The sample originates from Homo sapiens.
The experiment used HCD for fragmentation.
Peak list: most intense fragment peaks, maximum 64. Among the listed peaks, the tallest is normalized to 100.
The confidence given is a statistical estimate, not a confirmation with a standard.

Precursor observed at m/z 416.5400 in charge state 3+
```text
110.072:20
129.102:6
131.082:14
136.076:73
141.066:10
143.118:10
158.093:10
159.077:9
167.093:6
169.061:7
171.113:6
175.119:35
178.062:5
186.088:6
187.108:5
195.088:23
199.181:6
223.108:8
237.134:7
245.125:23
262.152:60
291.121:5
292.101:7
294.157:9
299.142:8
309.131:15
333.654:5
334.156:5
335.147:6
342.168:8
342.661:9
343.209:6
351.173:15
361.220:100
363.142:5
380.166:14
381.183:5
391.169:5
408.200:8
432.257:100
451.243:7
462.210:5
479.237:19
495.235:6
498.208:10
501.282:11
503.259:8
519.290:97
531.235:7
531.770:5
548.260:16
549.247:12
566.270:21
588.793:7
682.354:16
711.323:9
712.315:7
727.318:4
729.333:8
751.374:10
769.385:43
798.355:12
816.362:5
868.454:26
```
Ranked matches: {"ANGHVSYSAVSR": "90%"}
Intensity explained: 87%
Neutral mass: 1246.598 Da
Order not shown by the fragments: none
Ion assignments: 110.072 (imm H) | 131.082 (internal SA-CO) | 136.076 (imm Y) | 141.066 (internal SA-H2O) | 143.118 (internal AV-CO) | 158.093 (a2) | 159.077 (internal SA) | 167.093 (internal GH-CO) | 169.061 (b2-NH3) | 171.113 (internal AV) | 175.119 (y1) | 186.088 (b2) | 187.108 (internal VS) | 195.088 (internal GH) | 237.134 (internal HV) | 245.125 (y2-NH3) | 262.152 (y2) | 294.157 (internal GHV) | 309.131 (internal NGH) | 343.209 (y3-H2O) | 361.220 (y3) | 363.142 (b4-NH3) | 380.166 (b4) | 408.200 (internal NGHV) | 432.257 (y4) | 451.243 (a5) | 462.210 (b5-NH3) | 479.237 (b5) | 501.282 (y5-H2O) | 503.259 (y9 2+) | 519.290 (y5) | 531.770 (y10 2+) | 548.260 (b6-H2O) | 549.247 (b6-NH3) | 566.270 (b6) | 588.793 (y11 2+) | 682.354 (y6) | 711.323 (b7-H2O) | 729.333 (b7) | 751.374 (y7-H2O) | 769.385 (y7) | 798.355 (b8-H2O) | 816.362 (b8) | 868.454 (y8)